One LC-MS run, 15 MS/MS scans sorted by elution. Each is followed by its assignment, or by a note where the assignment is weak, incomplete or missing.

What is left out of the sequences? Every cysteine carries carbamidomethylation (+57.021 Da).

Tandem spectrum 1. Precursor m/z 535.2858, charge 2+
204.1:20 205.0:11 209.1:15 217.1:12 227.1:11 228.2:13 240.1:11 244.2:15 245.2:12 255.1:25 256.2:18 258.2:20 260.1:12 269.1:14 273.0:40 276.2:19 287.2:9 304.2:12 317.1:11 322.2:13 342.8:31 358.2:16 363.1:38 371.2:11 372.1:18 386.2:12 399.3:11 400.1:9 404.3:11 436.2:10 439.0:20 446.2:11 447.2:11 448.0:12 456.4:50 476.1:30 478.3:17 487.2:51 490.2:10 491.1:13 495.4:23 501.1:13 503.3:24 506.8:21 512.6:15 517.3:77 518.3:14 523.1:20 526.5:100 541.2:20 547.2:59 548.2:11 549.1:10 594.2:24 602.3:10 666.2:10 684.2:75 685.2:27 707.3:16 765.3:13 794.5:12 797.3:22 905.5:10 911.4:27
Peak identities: 276.2 y(2), 363.1 y(3), 476.1 y(4), 547.2 y(5), 684.2 y(6), 342.8 y(6)++, 797.3 y(7), 399.3 y(7)++, 911.4 y(8), 456.4 y(8)++, 506.8 y(9)++, 273.0 b(3), 386.2 b(4), 523.1 b(5), 594.2 b(6), 707.3 b(7), 666.2 y(6)-H2O, 255.1 b(3)-H2O, 358.2 a(4), 526.5 parent-H2O++, 548.2 y(5) isotope, 685.2 y(6) isotope
Ranked matches:
#1 GTNLHALSEK (99%)
Taxon: Bacillus subtilis | Order not shown by the fragments: E9-K10

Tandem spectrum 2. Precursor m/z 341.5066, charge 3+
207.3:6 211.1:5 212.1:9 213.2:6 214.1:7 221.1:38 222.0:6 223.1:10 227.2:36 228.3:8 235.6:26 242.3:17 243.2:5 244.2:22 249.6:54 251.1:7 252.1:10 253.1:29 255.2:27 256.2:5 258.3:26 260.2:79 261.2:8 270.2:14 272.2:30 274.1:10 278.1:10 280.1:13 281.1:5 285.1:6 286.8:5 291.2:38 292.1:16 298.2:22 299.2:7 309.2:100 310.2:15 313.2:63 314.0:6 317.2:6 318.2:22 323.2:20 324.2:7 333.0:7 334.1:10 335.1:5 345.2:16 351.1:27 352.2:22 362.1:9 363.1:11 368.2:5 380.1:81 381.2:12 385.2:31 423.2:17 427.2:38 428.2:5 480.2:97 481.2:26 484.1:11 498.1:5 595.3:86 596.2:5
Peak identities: 260.2 y(2), 423.2 y(3), 480.2 y(4), 309.2 b(3), 380.1 b(4), 272.2 b(5)++, 381.2 b(4) isotope, 481.2 y(4) isotope
Ranked matches:
#1 GHNAYGYLK (99%)
Taxon: Bacillus subtilis | Order not shown by the fragments: G1-N3, L8-K9

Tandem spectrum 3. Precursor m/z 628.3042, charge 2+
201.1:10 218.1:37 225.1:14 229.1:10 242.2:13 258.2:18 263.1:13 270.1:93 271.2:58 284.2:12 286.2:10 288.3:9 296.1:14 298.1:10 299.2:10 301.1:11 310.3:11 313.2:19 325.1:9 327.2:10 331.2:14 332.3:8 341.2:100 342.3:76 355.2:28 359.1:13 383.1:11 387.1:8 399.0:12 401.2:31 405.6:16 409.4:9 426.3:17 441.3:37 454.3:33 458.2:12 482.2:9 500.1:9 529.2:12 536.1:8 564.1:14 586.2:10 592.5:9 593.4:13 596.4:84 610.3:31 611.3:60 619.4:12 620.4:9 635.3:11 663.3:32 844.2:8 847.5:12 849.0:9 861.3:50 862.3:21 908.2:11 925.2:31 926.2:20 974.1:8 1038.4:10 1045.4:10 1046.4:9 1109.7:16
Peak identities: 218.1 y(2), 331.2 y(3), 593.4 y(5), 286.2 b(2), 401.2 b(3), 564.1 b(4), 663.3 b(5), 925.2 b(7), 1038.4 b(8), 201.1 y(2)-NH3, 313.2 y(3)-H2O, 383.1 b(3)-H2O, 258.2 a(2), 635.3 a(5), 619.4 parent-H2O++, 926.2 b(7) isotope
Ranked matches:
#1 REDYVM[+15.9949]DIAK (99%)
Taxon: Bacillus subtilis | Order not shown by the fragments: R1-E2, M6-D7, A9-K10

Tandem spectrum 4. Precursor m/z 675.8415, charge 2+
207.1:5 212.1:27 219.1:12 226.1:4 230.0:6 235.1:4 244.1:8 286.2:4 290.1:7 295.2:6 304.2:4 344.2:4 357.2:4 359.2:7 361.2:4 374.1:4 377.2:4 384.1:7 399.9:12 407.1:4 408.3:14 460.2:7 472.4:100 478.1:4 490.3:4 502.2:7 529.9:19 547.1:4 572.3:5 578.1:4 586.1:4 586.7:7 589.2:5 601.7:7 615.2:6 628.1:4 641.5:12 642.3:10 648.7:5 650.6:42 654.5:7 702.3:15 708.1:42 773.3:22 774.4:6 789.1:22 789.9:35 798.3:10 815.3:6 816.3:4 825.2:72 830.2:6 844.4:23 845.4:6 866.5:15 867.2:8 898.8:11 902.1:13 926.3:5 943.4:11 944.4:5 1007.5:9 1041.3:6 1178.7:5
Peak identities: 374.1 y(3), 502.2 y(4), 615.2 y(5), 702.3 y(6), 773.3 y(7), 844.4 y(8), 1007.5 y(9), 1178.7 y(11), 230.0 b(3), 344.2 b(4), 578.1 b(6), 286.2 y(2)-NH3, 357.2 y(3)-NH3, 212.1 b(3)-H2O, 774.4 y(7) isotope, 845.4 y(8) isotope
Ranked matches:
#1 TAGNYAASLQAQR (90%)
Taxon: Bacillus subtilis | Order not shown by the fragments: T1-A2, A11-R13

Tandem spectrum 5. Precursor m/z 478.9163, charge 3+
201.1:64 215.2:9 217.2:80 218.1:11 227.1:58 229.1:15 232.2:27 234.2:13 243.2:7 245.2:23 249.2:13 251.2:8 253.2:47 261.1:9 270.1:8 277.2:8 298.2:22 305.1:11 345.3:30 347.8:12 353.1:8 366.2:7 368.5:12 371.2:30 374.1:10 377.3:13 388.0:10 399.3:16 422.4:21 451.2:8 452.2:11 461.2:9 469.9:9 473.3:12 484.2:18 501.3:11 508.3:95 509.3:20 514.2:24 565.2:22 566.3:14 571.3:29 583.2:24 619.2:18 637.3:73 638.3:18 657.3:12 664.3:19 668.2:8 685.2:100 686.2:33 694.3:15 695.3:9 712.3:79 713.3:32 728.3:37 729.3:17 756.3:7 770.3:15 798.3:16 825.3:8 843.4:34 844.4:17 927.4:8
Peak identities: 232.2 y(2), 345.3 y(3), 508.3 y(4), 637.3 y(5), 461.2 y(8)++, 583.2 y(10)++, 270.1 b(2), 399.3 b(3), 514.2 b(4), 571.3 b(5), 685.2 b(6), 798.3 b(7), 927.4 b(8), 253.2 b(2)-NH3, 668.2 b(6)-NH3, 371.2 a(3), 473.3 parent-H2O+++, 509.3 y(4) isotope, 638.3 y(5) isotope, 686.2 b(6) isotope
Ranked matches:
#1 RLEDGNIEYIGR (99%)
Taxon: Bacillus subtilis | Order not shown by the fragments: R1-L2, G11-R12

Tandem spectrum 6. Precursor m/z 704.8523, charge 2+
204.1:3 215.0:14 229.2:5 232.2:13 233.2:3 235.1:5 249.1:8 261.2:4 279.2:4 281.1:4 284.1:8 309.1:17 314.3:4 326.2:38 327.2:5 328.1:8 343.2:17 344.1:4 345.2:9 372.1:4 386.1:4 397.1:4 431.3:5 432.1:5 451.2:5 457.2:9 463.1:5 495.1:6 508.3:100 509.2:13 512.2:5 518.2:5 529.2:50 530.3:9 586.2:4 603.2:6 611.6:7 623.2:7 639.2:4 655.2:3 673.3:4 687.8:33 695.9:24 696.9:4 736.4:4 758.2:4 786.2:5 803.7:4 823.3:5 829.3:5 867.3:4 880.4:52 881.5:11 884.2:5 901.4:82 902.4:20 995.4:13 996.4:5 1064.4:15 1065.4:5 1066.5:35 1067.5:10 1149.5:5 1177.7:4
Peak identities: 232.2 y(2), 345.2 y(3), 508.3 y(4), 623.2 y(5), 736.4 y(6), 880.4 y(8), 995.4 y(9), 1066.5 y(10), 343.2 b(2), 529.2 b(4), 586.2 b(5), 673.3 b(6), 901.4 b(8), 1064.4 b(9), 215.0 y(2)-NH3, 328.1 y(3)-NH3, 326.2 b(2)-NH3, 397.1 b(3)-NH3, 512.2 b(4)-NH3, 655.2 b(6)-H2O, 1149.5 a(10), 695.9 parent-H2O++, 509.2 y(4) isotope, 530.3 b(4) isotope, 881.5 y(8) isotope, 902.4 b(8) isotope, 996.4 y(9) isotope, 1065.4 b(9) isotope, 1067.5 y(10) isotope
Ranked matches:
#1 WRADGSLDYIGR (99%)
Taxon: Bacillus subtilis | Order not shown by the fragments: W1-R2, G11-R12

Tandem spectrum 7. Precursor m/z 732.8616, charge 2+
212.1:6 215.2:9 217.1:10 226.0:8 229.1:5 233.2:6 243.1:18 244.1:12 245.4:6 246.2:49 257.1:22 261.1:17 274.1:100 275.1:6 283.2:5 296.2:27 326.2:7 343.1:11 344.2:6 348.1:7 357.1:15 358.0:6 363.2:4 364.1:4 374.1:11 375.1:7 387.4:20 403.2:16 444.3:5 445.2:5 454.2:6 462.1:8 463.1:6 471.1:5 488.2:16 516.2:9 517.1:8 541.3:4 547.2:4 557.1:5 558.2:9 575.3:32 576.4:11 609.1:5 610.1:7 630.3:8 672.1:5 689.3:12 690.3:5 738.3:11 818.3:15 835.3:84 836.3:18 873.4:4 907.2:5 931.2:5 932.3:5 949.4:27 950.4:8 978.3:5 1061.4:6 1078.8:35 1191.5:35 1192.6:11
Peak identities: 261.1 y(2), 374.1 y(3), 488.2 y(4), 575.3 y(5), 738.3 y(6), 835.3 y(7), 949.4 y(8), 1191.5 y(10), 274.1 b(2), 516.2 b(4), 630.3 b(5), 243.1 y(2)-H2O, 357.1 y(3)-NH3, 471.1 y(4)-NH3, 558.2 y(5)-NH3, 818.3 y(7)-NH3, 1061.4 y(9)-NH3, 873.4 b(7)-NH3, 246.2 a(2), 576.4 y(5) isotope, 836.3 y(7) isotope, 950.4 y(8) isotope, 1192.6 y(10) isotope
Ranked matches:
#1 LCLENPYSNLNK (99%)
Taxon: Bacillus subtilis | Order not shown by the fragments: L1-C2, L3-E4, N11-K12

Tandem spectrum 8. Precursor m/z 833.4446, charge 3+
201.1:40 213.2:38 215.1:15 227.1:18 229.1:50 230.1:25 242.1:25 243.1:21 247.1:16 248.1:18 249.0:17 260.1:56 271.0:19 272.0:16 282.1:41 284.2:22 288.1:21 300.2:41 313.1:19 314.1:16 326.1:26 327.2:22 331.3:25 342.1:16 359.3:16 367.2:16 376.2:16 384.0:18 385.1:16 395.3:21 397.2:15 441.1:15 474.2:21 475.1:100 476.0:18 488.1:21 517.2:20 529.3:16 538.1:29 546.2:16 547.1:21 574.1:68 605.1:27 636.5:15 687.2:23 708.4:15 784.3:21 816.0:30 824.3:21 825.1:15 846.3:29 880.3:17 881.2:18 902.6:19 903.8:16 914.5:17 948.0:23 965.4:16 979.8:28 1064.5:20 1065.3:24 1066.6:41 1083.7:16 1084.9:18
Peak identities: 260.1 y(2), 331.3 y(3), 517.2 y(5), 1083.7 y(11), 979.8 y(19)++, 213.2 b(2), 300.2 b(3), 708.4 b(13)++, 948.0 b(18)++, 1084.9 b(21)++, 282.1 b(3)-H2O, 395.3 b(4)-H2O
Ranked matches:
#1 VISLKPDLVLAHESSM[+15.9949]SASADAIK (90%)
Taxon: Bacillus subtilis | Order not shown by the fragments: V1-I2, L4-K5, P6-E13, S14-A18, A20-D21, I23-K24

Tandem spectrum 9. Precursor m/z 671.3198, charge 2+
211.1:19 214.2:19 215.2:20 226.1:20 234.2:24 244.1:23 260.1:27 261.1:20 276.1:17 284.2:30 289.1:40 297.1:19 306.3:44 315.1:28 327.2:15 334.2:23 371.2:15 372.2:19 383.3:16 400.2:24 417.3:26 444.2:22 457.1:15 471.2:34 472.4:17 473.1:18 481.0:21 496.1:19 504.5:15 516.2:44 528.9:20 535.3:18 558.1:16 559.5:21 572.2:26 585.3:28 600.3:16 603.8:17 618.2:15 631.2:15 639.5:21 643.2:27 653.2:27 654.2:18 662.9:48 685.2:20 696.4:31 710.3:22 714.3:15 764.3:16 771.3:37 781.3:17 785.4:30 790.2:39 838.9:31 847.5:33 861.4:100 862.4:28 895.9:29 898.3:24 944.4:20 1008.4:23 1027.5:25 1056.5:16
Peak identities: 260.1 y(2), 535.3 y(4), 764.3 y(6), 861.4 y(7), 1008.4 y(8), 334.2 b(2), 481.0 b(3), 790.2 b(6)-NH3, 306.3 a(2), 862.4 y(7) isotope
Ranked matches:
#1 WFM[+15.9949]PNDFQLK (99%)
Taxon: Bacillus subtilis | Order not shown by the fragments: W1-F2, N5-D6, F7-Q8, L9-K10

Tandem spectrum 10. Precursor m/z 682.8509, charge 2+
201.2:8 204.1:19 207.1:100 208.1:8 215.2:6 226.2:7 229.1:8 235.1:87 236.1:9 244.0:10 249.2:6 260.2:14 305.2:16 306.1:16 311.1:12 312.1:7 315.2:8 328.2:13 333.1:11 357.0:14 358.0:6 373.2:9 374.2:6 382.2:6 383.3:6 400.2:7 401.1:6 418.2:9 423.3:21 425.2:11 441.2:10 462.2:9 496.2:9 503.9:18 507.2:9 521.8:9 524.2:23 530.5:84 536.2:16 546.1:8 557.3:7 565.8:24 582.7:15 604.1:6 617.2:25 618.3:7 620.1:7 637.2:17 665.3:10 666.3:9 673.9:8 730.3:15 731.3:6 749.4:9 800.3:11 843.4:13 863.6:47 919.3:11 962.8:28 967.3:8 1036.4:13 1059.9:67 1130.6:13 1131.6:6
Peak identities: 204.1 y(2), 305.2 y(3), 418.2 y(4), 546.1 y(5), 843.4 y(8), 244.0 b(2), 400.2 y(4)-H2O, 226.2 b(2)-H2O, 357.0 b(3)-H2O, 503.9 b(4)-H2O, 617.2 y(6) or b(5)-H2O, 730.3 y(7) or b(6)-H2O, 673.9 parent-H2O++
Ranked matches:
#1 ENMM[+15.9949]LLAQLTGK (90%)
#2 ENM[+15.9949]MLLAQLTGK (10%)
The peaks do not settle the modification site.
Taxon: Bacillus subtilis | Order not shown by the fragments: E1-N2, M3-M4, L5-A7, G11-K12

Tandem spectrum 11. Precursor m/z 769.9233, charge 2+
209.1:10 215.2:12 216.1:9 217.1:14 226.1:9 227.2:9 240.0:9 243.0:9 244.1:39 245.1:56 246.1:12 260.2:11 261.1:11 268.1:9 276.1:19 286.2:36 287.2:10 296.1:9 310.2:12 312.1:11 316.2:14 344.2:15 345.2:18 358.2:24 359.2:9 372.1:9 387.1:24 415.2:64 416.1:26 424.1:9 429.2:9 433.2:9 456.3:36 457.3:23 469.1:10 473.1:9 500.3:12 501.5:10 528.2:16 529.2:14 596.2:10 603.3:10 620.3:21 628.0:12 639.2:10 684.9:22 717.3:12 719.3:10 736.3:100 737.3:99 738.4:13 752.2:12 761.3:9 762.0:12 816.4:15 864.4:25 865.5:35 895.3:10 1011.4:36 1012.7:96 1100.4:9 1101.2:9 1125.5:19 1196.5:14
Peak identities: 469.1 y(3), 639.2 y(5), 736.3 y(6), 864.4 y(7), 1011.4 y(8), 684.9 y(11)++, 286.2 b(3), 415.2 b(4), 528.2 b(5), 268.1 b(3)-H2O, 387.1 a(4)
Ranked matches:
#1 AVDEIFKPGLFFR (99%)
Taxon: Bacillus subtilis | Order not shown by the fragments: A1-V2, G9-L10, F11-R13

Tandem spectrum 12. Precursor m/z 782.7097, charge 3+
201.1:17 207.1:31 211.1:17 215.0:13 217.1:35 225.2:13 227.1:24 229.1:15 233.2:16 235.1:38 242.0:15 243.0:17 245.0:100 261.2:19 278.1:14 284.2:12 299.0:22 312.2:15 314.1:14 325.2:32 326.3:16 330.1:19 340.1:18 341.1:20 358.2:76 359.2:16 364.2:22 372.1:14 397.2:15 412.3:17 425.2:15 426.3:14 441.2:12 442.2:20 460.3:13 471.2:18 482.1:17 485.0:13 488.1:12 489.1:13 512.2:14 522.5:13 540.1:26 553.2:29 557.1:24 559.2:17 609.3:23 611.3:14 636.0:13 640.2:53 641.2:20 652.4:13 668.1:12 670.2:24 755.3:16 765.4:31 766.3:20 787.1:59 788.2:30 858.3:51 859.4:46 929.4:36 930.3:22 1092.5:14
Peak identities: 482.1 y(3), 553.2 y(4), 640.2 y(5), 787.1 y(6), 858.3 y(7), 929.4 y(8), 1092.5 y(9), 765.4 y(13)++, 245.0 b(2), 358.2 b(3), 471.2 b(4), 340.1 b(3)-H2O, 217.1 a(2), 330.1 a(3), 359.2 b(3) isotope, 641.2 y(5) isotope, 788.2 y(6) isotope
Ranked matches:
#1 DEILSGDSLPINYAAFSACFR (99%)
Taxon: Bacillus subtilis | Order not shown by the fragments: D1-E2, S5-S8, L9-N12, C19-R21

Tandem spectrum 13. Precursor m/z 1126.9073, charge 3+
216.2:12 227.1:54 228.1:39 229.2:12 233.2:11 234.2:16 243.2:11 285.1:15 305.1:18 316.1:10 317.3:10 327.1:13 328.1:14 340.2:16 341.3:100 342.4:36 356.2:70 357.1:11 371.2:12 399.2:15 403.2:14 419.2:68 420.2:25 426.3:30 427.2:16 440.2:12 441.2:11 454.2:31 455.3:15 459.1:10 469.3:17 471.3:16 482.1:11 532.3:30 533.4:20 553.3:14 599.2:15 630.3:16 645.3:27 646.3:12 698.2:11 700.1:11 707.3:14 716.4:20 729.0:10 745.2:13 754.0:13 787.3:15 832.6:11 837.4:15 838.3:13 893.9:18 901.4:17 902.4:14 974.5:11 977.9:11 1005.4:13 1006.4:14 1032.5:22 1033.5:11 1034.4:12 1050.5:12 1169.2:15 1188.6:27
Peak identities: 234.2 y(2), 305.1 y(3), 419.2 y(4), 532.3 y(5), 645.3 y(6), 716.4 y(7), 787.3 y(8), 901.4 y(9), 1032.5 y(10), 227.1 b(2), 341.3 b(3), 454.2 b(4), 553.3 b(5), 837.4 b(8), 426.3 a(4), 420.2 y(4) isotope, 646.3 y(6) isotope, 1033.5 y(10) isotope
Ranked matches:
#1 IINIVGNLWKEPGANMFTNSM[+15.9949]MNAALINASK (50%)
#2 IINIVGNLWKEPGANM[+15.9949]FTNSMMNAALINASK (35%)
The peaks do not settle the modification site.
Taxon: Bacillus subtilis

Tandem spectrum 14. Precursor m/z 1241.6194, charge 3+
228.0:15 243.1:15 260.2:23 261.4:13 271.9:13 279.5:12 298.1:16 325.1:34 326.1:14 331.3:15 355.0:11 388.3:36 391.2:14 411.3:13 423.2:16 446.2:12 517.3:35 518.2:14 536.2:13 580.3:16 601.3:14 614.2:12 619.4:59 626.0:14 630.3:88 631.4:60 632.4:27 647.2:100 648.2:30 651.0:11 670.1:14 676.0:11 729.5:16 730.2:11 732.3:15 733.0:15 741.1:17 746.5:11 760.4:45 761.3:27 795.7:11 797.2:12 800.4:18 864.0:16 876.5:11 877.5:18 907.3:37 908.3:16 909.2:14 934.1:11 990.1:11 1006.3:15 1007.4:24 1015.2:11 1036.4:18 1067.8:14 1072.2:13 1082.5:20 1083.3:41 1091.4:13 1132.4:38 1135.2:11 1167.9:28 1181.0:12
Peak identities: 260.2 y(2), 331.3 y(3), 388.3 y(4), 517.3 y(5), 1091.4 y(10), 864.0 y(16)++, 1082.5 y(20)++, 1072.2 y(28)+++, 647.2 b(6), 760.4 b(7), 907.3 b(8), 1067.8 b(18)++, 630.3 b(6)-NH3, 990.1 b(17)-H2O++, 518.2 y(5) isotope, 648.2 b(6) isotope, 761.3 b(7) isotope, 908.3 b(8) isotope
Ranked matches:
#1 [-17.0265]-QGLIDHIFVFENYPVQLHQALSVESENDEGALK (90%)
Taxon: Bacillus subtilis | Order not shown by the fragments: Q1-D5, V9-Y13, P14-L17, Q19-V23, E24-D28, L32-K33

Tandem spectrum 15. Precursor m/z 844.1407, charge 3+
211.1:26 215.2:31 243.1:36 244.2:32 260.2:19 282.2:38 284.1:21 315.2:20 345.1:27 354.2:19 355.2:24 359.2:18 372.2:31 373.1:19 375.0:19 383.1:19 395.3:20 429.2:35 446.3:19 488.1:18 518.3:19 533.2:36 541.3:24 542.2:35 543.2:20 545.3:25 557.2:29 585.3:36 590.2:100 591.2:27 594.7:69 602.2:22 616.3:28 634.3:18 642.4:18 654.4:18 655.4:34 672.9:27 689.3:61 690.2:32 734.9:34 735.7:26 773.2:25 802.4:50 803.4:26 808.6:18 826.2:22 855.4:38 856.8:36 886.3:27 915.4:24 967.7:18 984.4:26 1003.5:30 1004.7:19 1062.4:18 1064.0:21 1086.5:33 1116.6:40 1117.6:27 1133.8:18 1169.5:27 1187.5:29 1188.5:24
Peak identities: 345.1 y(3), 446.3 y(4), 533.2 y(5), 590.2 y(6), 689.3 y(7), 802.4 y(8), 915.4 y(9), 1062.4 y(10), 211.1 b(2), 616.3 b(7), 886.3 b(11), 1086.5 b(13), 1187.5 b(14), 594.7 b(14)++, 734.9 b(17)++, 808.6 b(18)++, 585.3 b(14)-H2O++, 1169.5 b(14)-H2O or b(26)-H2O++, 591.2 y(6) isotope, 690.2 y(7) isotope, 803.4 y(8) isotope, 1188.5 b(14) isotope
Ranked matches:
#1 LPFGGGSGGGVSITPIAFLIVGSTGIR (99%)
Taxon: Bacillus subtilis | Order not shown by the fragments: L1-P2, F3-S7, G8-V11, S12-I13, P15-A17, G25-R27

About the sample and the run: Taxon: Bacillus subtilis subsp. subtilis NCIB 3610 = ATCC 6051 = DSM 10. Sample details: strain: NCIB 3610; material: pellicle biofilm cells; time: 28 h. Cleaved with trypsin. Fragmentation = HCD. Low-resolution MS/MS; allow 0.5 m/z on fragment masses.